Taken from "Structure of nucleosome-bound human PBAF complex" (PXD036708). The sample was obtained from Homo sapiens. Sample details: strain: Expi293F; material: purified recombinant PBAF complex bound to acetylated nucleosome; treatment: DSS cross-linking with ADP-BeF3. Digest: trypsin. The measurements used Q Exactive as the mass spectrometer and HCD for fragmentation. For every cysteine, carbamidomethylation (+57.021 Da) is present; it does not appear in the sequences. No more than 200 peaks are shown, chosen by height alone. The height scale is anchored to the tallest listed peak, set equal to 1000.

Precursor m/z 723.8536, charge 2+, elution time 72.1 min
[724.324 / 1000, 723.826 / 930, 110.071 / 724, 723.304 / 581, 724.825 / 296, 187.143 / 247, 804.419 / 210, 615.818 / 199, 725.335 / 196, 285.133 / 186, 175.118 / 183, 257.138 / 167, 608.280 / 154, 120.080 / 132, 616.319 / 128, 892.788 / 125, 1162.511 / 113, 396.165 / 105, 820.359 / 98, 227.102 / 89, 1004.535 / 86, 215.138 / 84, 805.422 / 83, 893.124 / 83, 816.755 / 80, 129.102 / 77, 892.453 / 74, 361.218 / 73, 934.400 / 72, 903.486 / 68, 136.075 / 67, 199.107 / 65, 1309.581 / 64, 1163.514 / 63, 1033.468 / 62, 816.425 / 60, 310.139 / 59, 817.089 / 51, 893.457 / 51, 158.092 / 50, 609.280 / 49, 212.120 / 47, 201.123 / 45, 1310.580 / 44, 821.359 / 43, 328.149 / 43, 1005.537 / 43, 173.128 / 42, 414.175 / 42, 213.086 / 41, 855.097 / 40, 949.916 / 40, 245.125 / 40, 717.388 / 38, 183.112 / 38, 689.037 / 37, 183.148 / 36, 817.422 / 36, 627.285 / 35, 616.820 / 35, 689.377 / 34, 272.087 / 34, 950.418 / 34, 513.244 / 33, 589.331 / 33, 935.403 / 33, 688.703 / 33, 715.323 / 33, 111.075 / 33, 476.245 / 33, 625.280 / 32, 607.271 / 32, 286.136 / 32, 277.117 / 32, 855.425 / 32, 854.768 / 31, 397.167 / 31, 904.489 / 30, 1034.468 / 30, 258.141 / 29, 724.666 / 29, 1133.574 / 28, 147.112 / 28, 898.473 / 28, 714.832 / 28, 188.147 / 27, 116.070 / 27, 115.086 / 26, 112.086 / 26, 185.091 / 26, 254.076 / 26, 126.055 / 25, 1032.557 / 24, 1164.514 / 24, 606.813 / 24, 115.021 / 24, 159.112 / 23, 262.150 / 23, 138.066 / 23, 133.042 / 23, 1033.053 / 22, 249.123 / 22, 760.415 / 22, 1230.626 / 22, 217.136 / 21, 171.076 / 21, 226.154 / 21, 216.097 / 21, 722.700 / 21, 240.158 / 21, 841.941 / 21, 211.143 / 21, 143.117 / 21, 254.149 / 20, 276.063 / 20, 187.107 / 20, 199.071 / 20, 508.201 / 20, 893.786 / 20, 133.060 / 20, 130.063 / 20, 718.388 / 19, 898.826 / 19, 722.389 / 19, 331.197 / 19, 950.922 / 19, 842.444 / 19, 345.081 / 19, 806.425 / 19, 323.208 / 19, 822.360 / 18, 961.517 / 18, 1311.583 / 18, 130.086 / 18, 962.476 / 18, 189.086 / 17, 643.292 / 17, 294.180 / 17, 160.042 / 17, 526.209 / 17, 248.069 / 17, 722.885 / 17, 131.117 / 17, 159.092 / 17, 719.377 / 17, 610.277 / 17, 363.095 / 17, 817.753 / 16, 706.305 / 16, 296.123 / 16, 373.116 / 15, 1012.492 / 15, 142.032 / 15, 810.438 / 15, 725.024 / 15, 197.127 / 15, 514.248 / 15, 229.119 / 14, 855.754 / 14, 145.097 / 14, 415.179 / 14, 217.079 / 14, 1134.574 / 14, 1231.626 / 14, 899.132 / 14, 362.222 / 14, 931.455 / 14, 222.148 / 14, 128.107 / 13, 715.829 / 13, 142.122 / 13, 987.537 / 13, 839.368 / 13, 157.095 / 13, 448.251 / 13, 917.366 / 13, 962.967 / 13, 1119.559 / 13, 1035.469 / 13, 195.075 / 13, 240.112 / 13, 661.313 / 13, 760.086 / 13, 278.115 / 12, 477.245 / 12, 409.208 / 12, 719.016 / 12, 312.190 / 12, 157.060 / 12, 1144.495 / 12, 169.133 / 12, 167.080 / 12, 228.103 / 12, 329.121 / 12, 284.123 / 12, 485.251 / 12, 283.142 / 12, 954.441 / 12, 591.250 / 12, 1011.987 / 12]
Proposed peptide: ESPETVSQLDSVR
Chance of being right: 99%
Other possibilities: -
Elemental formula: C59H99N17O25 | Theoretical neutral mass: 1445.6998 Da | Precursor error: -4.9 ppm | Share of listed intensity explained: 15% | Precursor neutral mass: 1445.693 Da
Peak annotations: 112.086: imm. R-NH3, 158.092: y1-NH3, 175.118: y1, 189.086: a2, 199.071: b2-H2O, 217.079: b2, 296.123: b3-H2O, 361.218: y3, 362.222: y3 iso1, 476.245: y4, 477.245: y4 iso1, 526.209: b5-H2O, 589.331: y5, 606.813: y11-H2O++, 615.818: y11++, 616.319: y11++ iso1, 616.820: y11++ iso2, 625.280: b6-H2O, 643.292: b6, 717.388: y6, 718.388: y6 iso1, 804.419: y7, 805.422: y7 iso1, 806.425: y7 iso2, 903.486: y8, 904.489: y8 iso1, 954.441: b9-NH3, 1004.535: y9, 1005.537: y9 iso1, 1133.574: y10, 1134.574: y10 iso1, 1230.626: y11, 1231.626: y11 iso1